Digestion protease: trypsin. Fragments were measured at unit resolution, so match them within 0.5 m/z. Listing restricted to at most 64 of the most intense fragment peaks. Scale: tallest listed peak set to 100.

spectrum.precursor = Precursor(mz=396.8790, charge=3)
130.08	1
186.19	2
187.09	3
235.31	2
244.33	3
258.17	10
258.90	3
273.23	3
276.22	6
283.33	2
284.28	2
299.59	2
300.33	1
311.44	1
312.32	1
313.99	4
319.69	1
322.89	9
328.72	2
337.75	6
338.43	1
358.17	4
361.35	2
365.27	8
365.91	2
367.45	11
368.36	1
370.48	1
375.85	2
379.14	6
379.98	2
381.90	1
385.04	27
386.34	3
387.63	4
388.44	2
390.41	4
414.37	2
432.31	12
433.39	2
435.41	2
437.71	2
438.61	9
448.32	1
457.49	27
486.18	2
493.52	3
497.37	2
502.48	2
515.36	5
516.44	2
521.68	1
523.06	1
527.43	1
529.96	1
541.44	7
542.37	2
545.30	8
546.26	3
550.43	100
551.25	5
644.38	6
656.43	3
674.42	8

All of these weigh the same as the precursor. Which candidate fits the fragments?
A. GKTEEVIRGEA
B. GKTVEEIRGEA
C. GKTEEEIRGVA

B; GKTVEEIRGEA. Matched b and y ions stand at 13 for A, 17 for B and 12 for C.

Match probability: 99%
Labelled peaks:
* 550.43 = b10²⁺
* 457.49 = b8²⁺
* 432.31 = y4
* 367.45 = b10³⁺
* 258.17 = b5²⁺ or y3-H2O
* 322.89 = b6²⁺
* 545.30 = y5
* 674.42 = y6
* 337.75 = y6²⁺
* 276.22 = y3
* 644.38 = b6
* 515.36 = b5
* 386.34 = b4
* 546.26 = y5 13C
* 273.23 = y5²⁺
* 656.43 = y6-H2O
* 502.48 = y9²⁺
* 414.37 = y4-H2O
* 433.39 = y4 13C
* 516.44 = b5 13C